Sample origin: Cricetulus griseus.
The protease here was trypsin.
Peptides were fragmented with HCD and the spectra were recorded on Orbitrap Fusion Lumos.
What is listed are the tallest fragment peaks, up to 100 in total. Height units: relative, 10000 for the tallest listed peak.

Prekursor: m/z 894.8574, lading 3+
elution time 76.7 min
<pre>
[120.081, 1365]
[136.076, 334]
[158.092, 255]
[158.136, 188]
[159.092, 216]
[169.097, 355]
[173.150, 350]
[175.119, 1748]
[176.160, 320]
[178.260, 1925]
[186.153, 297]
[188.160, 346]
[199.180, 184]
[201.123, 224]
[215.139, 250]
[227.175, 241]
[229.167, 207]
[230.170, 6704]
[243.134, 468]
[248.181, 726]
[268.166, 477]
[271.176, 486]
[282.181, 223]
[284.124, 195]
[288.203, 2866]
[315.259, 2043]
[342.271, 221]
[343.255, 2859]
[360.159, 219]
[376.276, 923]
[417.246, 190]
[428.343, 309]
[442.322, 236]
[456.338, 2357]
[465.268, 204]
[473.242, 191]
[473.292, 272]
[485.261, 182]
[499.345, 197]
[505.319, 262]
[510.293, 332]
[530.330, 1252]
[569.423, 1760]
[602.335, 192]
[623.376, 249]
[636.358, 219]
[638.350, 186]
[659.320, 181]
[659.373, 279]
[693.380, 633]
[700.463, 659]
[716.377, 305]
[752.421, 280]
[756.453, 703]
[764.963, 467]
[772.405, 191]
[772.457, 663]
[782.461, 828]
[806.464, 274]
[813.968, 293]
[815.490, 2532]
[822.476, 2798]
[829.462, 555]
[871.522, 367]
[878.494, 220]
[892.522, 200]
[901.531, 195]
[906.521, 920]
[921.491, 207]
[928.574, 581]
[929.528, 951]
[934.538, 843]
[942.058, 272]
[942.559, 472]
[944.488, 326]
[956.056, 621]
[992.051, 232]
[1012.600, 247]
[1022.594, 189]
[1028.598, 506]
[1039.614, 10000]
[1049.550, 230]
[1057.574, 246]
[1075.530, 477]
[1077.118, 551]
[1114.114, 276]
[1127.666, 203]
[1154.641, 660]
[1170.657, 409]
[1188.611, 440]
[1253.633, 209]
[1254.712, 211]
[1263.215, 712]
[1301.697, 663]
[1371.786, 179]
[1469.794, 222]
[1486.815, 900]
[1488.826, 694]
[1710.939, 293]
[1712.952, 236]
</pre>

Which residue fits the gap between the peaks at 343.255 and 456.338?
The gap equals 113.083 and corresponds to leucine or isoleucine (L/I), which has a residue mass of 113.084.

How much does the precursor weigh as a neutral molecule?
2681.550 Da, the result of (m/z minus 1.00728) times 3.

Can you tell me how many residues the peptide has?
The peptide has 19 residues.

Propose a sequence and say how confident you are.
(tmt)-ILLMDLNEK(tmt)DPAVLELEIR
Certainty: 0.99
Lower-ranked matches: none

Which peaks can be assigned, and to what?
y1-17 = 158.09, PA internal = 169.10, y1 = 175.12, LL-28 internal = 199.18, LE-28 internal = 215.14, LL internal = 227.18, intact tag = 230.17, LE internal = 243.13, PAV internal = 268.17, y2-17 = 271.18, DPA internal = 284.12, y2 = 288.20, a1 = 315.26, b1 = 343.26, LMD internal = 360.16, y3 = 417.25, a2 = 428.34, b2 = 456.34, LLMD internal = 473.24, K(tmt)D internal = 473.29, LELE internal = 485.26, PAVLE internal = 510.29, y4 = 530.33, b3 = 569.42, EK(tmt)D internal = 602.34, PAVLEL internal = 623.38, y5 = 659.37, b4 = 700.46, NEK(tmt)D internal = 716.38, y11(2+) = 756.45, b9(2+) = 764.96, y6 = 772.46, b10-17(2+) = 813.97, b5 = 815.49, b10(2+) = 822.48, y7 = 871.52, b12(2+) = 906.52, b6 = 928.57, y14(2+) = 934.54, y8 = 942.56, b13(2+) = 956.06, y15(2+) = 992.05, b14(2+) = 1012.60, y9-17 = 1022.59, y9 = 1039.61, y16(2+) = 1057.57, b15(2+) = 1077.12, y17(2+) = 1114.11, y10 = 1154.64, y18(2+) = 1170.66

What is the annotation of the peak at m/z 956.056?
The ion at m/z 956.056 is b13(2+), corresponding to the first 13 residues (ILLMDLNEKDPAV), charge 2+.